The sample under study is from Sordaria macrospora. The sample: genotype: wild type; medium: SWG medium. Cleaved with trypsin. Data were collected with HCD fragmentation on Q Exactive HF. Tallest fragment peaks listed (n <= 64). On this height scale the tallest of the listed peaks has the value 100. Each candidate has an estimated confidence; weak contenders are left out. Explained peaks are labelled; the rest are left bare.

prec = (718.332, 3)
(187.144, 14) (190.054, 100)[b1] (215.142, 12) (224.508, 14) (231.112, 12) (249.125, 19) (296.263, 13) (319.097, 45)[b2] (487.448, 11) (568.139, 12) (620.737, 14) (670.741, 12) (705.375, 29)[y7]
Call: (ac)-M(ox)EFLTLTGSSC(cam)YTASEAVK
ID confidence: 0.60
Other possibilities: -
Neutral mass: 2151.974 Da